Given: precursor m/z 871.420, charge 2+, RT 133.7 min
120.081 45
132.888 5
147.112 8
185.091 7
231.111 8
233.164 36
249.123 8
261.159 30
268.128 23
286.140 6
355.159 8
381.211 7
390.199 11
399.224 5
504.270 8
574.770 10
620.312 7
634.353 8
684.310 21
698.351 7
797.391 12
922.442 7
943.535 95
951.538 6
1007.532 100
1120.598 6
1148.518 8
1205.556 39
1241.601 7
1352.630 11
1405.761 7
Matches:
1) FLEFGPENC[Propionamide]TSWIK: leaning, 70%
Observed mass: 1740.825 Da
Peak identities:
120.081 45 imm F
132.888 5 ?
147.112 8 y1
185.091 7 ?
231.111 8 ?
233.164 36 a2
249.123 8 ?
261.159 30 b2
268.128 23 ?
286.140 6 ?
355.159 8 ?
381.211 7 ?
390.199 11 b3
399.224 5 ?
504.270 8 ?
574.770 10 y9++
620.312 7 ?
634.353 8 y5
684.310 21 ?
698.351 7 ?
797.391 12 ?
922.442 7 y7
943.535 95 ?
951.538 6 ?
1007.532 100 ?
1120.598 6 ?
1148.518 8 ?
1205.556 39 y10
1241.601 7 ?
1352.630 11 y11
1405.761 7 ?

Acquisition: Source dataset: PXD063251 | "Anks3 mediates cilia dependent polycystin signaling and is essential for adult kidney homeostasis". Organism: Mus musculus. The enzyme used for digestion was trypsin. Run on Q Exactive Plus.